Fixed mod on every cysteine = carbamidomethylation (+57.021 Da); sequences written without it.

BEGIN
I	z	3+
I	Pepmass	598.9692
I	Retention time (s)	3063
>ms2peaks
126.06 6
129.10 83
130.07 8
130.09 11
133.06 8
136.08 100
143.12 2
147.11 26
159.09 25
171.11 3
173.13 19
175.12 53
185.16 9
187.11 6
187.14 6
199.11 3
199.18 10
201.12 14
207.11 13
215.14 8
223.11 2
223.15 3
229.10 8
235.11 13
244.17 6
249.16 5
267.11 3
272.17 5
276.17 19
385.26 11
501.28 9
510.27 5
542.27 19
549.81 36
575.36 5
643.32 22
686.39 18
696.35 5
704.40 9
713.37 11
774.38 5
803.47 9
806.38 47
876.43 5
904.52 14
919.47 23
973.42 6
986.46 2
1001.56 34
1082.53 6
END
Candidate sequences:
  KANVNWYIYTHETR: almost certain
Molecular formula: C82H119N23O23
Calculated monoisotopic mass: 1793.8849 Da
Share of listed intensity explained: 44%
Bond coverage: 7 of 13
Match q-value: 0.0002
Precursor neutral mass: 1793.886 Da
Order not shown by the fragments: K1-W6, H11-E12
Identified fragments: imm. Y (136.08), imm. W (159.09), y1 (175.12), internal HE (267.11), y2 (276.17), b5-NH3 (510.27), y4 (542.27), y5 (643.32), b6-NH3 (696.35), b6 (713.37), y6 (806.38), b7 (876.43), y7 (919.47), y8 (1082.53)

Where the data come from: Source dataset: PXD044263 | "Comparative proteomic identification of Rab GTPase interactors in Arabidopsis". Species sampled: Arabidopsis thaliana. Conditions of this sample: strain: Col-0; material: roots; treatment: naphthyl acetic acid; dose: 5 µM; time: 3 days after treatment (17 days growth); medium: 0.3x Murashige and Skoog, 1% sucrose, liquid; extract: anti-GFP co-immunoprecipitation of crosslinked microsomes. Cleaved with trypsin. Analysis was carried out on Q Exactive.